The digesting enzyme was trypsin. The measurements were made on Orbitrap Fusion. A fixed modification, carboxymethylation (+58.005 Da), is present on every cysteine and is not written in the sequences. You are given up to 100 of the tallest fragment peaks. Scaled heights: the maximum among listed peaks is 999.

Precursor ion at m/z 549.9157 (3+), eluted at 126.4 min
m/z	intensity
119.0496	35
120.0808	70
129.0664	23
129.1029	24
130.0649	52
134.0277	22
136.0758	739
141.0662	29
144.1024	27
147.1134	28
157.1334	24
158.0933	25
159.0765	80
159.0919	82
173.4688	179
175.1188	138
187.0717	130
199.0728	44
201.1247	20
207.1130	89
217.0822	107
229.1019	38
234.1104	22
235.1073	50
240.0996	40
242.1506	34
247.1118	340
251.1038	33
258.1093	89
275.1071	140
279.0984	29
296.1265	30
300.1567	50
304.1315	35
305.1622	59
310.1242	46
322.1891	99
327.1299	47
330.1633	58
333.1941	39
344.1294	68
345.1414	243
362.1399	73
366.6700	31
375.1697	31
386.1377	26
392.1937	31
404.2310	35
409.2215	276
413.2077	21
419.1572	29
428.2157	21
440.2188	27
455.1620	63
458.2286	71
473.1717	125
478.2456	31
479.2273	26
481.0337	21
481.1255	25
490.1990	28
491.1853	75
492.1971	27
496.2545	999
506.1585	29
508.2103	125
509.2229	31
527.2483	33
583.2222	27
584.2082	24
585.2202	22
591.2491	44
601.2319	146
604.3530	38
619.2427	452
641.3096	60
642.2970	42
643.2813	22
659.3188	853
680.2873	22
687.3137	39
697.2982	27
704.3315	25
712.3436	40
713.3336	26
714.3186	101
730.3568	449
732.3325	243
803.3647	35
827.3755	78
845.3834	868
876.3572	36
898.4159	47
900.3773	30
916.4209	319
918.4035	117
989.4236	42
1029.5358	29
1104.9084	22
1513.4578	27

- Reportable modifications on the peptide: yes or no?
  No reportable modification.

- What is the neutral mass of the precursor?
  Multiplying (m/z − 1.00728) by 3 gives a neutral mass of 1646.725 Da.

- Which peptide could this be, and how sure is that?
  CLSEQIADAYSSFR
Assignment confidence: confident

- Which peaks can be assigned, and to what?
  y4 496.2545, y7 845.3834, y5 659.3188, imm(Y) 136.0758, b5 619.2427, y6 730.3568, a2 247.1118, y8 916.4209, y3 409.2215, b6 732.3325, SEQ internal 345.1414, b5-H2O 601.2319, b2 275.1071, y1 175.1188, AD internal 187.0717, b4-H2O 473.1717, SE internal 217.0822, b6-H2O 714.3186, y2 322.1891, AY-CO internal 207.1130, EQ internal 258.1093, AD-CO internal 159.0765, y7-H2O 827.3755, b4 491.1853, b3 362.1399, LSEQ internal 458.2286, imm(F) 120.0808, b3-H2O 344.1294, y5-H2O 641.3096, y2-NH3 305.1622, y5++ 330.1633, IAD internal 300.1567, AY internal 235.1073, y8-H2O 898.4159, SEQ-H2O internal 327.1299, a5 591.2491, SE-H2O internal 199.0728, b9 989.4236, y5-NH3 642.2970, EQ-H2O internal 240.0996, y6-H2O 712.3436, b7 803.3647, QI internal 242.1506, YS internal 251.1038, y4-H2O 478.2456, y3-NH3 392.1937, b8-H2O 900.3773, y6-NH3 713.3336, y4-NH3 479.2273, a6 704.3315, y1-NH3 158.0933, a1 134.0277, QIAD internal 428.2157, LS internal 201.1247

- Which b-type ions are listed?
  b2, b3, b4, b5, b6, b7 and b9.

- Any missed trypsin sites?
  None.